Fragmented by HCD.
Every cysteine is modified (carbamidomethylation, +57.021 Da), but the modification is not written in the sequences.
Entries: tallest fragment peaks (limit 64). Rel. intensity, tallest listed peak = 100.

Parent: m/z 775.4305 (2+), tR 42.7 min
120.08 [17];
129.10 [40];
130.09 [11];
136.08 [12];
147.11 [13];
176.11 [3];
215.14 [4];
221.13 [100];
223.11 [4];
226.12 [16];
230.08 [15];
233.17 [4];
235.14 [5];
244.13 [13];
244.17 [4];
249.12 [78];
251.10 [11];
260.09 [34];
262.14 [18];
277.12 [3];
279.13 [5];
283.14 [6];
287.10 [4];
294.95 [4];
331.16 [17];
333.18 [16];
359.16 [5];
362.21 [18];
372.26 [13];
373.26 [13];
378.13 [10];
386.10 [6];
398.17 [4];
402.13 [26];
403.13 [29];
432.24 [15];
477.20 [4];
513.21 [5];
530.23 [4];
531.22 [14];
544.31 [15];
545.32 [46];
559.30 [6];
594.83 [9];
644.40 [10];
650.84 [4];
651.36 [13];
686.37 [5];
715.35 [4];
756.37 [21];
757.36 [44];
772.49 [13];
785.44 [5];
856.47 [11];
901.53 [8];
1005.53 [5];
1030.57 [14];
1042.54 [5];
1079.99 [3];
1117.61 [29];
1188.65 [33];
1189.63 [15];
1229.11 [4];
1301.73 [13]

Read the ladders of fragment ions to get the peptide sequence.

The precursor at m/z 775.4305, charge 2+, has a neutral mass of 1548.846 Da.

y ions, from the C-terminus, starting at water plus a proton (19.018):
y1 147.11: +128.09 = K
y2 262.14: +115.03 = D
y3 333.18: +71.04 = A
y4 432.24: +99.06 = V
y6 644.40: +212.16 = perhaps L/I + V (order unknown)
y7 772.49: +128.09 = K
y8 901.53: +129.04 = E
y9 1030.57: +129.04 = E
y10 1117.61: +87.04 = S
y11 1188.65: +71.04 = A
y12 1301.73: +113.08 = L/I
Step from the last y ion to MH+: 248.12 = perhaps F + T (order unknown)

b series, read from the N-terminus, beginning at a proton (1.007):
b2 249.12: +248.11 = perhaps F + T (order unknown)
b3 362.21: +113.09 = L/I
b ion 1005.53: +643.32 = a gap, not read here

Across the two ladders, b 1005.53 to the complement of y 644.40: 99.07 = V
Across the two ladders, b 1005.53 to the complement of y 432.24: 113.09 = L/I

The steps fix <gap 248.11>LASEEKVLVADK, where a mass stands for residues that they leave open. L stands for leucine or isoleucine, which have the same mass.

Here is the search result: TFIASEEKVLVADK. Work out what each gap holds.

The gap of 248.11 is TF, calculated 248.116.
Total: 1548.840 Da calculated, 1548.846 Da from the precursor.

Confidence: 99%
Ions assigned: 147.11 [y1 +K] | 262.14 [y2 +D] | 333.18 [y3 +A] | 432.24 [y4 +V] | 644.40 [y6 +VL] | 772.49 [y7 +K] | 901.53 [y8 +E] | 1030.57 [y9 +E] | 1117.61 [y10 +S] | 559.30 [y10(2+)] | 1188.65 [y11 +A] | 594.83 [y11(2+)] | 1301.73 [y12 +I] | 651.36 [y12(2+)] | 249.12 [b2 +TF] | 362.21 [b3 +I] | 1005.53 [b9] | 129.10 [y1-H2O] | 130.09 [y1-NH3] | 244.13 [y2-H2O] | 221.13 [a2] | 120.08 [imm(F)]